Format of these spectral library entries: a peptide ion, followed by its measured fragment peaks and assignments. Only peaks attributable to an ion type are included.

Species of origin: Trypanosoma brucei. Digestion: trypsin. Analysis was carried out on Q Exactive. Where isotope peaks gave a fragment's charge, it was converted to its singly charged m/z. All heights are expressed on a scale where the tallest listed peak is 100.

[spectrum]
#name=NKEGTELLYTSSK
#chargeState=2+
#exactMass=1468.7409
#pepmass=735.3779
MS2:
(102.055, 6) <imm. E>
(129.102, 100) <y1-H2O>
(130.086, 9) <y1-NH3>
(136.076, 27) <imm. Y>
(147.113, 21) <y1>
(225.135, 6) <b2-H2O>
(226.119, 47) <b2-NH3>
(234.145, 12) <y2>
(243.145, 32) <b2>
(321.177, 19) <y3>
(354.178, 6) <b3-H2O>
(372.188, 24) <b3>
(422.225, 26) <y4>
(512.242, 5) <b5-H2O>
(585.287, 23) <y5>
(678.353, 12) <y12^2>
(940.501, 4) <y8>
(1041.539, 4) <y9>
(1098.572, 46) <y10>
(1227.597, 51) <y11>
P(correct): 0.99

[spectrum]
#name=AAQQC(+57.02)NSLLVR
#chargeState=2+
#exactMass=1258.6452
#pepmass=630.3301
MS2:
(101.072, 73) <imm. Q>
(112.088, 9) <imm. R-NH3>
(115.087, 35) <a2>
(133.043, 8) <imm. C(cam)>
(143.082, 36) <b2>
(157.109, 6) <y1-H2O>
(158.093, 9) <y1-NH3>
(175.119, 69) <y1>
(271.141, 19) <b3>
(274.187, 28) <y2>
(387.272, 28) <y3>
(399.201, 6) <b4>
(486.261, 9) <y8-H2O^2>
(500.358, 11) <y4>
(587.390, 14) <y5>
(701.431, 36) <y6>
(861.463, 100) <y7>
(972.500, 14) <y8-NH3>
(989.519, 87) <y8>
(1099.569, 83) <y9-H2O>
(1100.546, 21) <y9-NH3>
P(correct): 0.99

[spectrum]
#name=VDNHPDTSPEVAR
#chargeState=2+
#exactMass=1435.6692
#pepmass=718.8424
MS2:
(102.055, 3) <imm. E>
(110.072, 26) <imm. H>
(175.120, 9) <y1>
(345.224, 1) <y3>
(466.206, 13) <b4>
(759.405, 17) <y7>
(874.426, 4) <y8>
(971.481, 100) <y9>
(1222.586, 18) <y11>
P(correct): 0.99

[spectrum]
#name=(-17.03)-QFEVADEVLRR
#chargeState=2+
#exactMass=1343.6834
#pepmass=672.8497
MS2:
(102.056, 2) <imm. E>
(112.087, 1) <imm. R-NH3>
(120.081, 2) <imm. F>
(175.119, 6) <y1>
(231.113, 1) <a2>
(259.108, 2) <b2>
(388.151, 4) <b3>
(487.219, 2) <b4>
(558.256, 1) <b5>
(770.414, 2) <y6-NH3>
(841.454, 5) <y7-NH3>
(858.479, 1) <y7>
(957.548, 3) <y8>
(1170.575, 1) <b10>
(1344.691, 100) <precursor>
P(correct): 0.99

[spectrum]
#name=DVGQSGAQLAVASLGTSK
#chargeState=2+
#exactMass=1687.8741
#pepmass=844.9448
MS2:
(101.071, 13) <imm. Q>
(129.066, 10) <int. GA>
(129.103, 23) <y1-H2O>
(130.086, 9) <y1-NH3>
(147.113, 18) <y1>
(158.092, 3) <int. GQ-CO>
(171.113, 4) <int. AV>
(186.088, 25) <int. GQ>
(187.108, 77) <a2>
(198.087, 4) <int. QS-H2O>
(201.123, 7) <int. SL>
(215.103, 66) <b2>
(216.099, 13) <int. QS>
(234.146, 13) <y2>
(272.125, 10) <b3>
(273.120, 17) <int. GQS>
(285.156, 7) <int. VGQ>
(313.186, 3) <int. AQL>
(335.193, 8) <y3>
(344.158, 9) <int. QSGA>
(374.206, 5) <y4-H2O>
(392.215, 44) <y4>
(400.182, 16) <b4>
(487.216, 7) <b5>
(505.299, 26) <y5>
(592.332, 47) <y6>
(598.245, 3) <b7-NH3>
(615.271, 3) <b7>
(663.368, 75) <y7>
(729.386, 6) <y16-NH3^2>
(743.333, 3) <b8>
(762.436, 55) <y8>
(833.474, 100) <y9>
(946.556, 64) <y10>
(1074.619, 43) <y11>
(1145.660, 14) <y12>
(1202.682, 49) <y13>
(1289.713, 77) <y14>
P(correct): 0.99

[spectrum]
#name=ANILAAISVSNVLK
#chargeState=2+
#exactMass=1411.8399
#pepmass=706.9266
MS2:
(129.103, 24) <y1-H2O>
(130.087, 12) <y1-NH3>
(147.113, 27) <y1>
(157.134, 5) <int. LA-CO>
(158.093, 3) <a2>
(169.061, 11) <b2-NH3>
(173.129, 5) <int. IS-CO>
(183.113, 4) <int. IS-H2O>
(185.128, 9) <int. LA>
(186.087, 100) <b2>
(199.181, 10) <int. IL-CO>
(200.141, 3) <int. NI-CO>
(201.124, 14) <int. IS>
(227.175, 4) <int. IL>
(228.135, 11) <int. NI>
(260.196, 5) <y2>
(271.176, 12) <a3>
(283.143, 3) <int. VSN-H2O>
(299.172, 47) <b3>
(301.151, 6) <int. VSN>
(341.218, 3) <int. NIL>
(412.257, 3) <b4>
(466.269, 3) <b5-NH3>
(473.307, 7) <y4>
(483.298, 2) <b5>
(537.303, 5) <b6-NH3>
(554.329, 7) <b6>
(560.342, 15) <y5>
(659.410, 8) <y6>
(746.442, 36) <y7>
(859.531, 18) <y8>
(930.565, 30) <y9>
(1001.598, 57) <y10>
(1114.688, 18) <y11>
P(correct): 0.99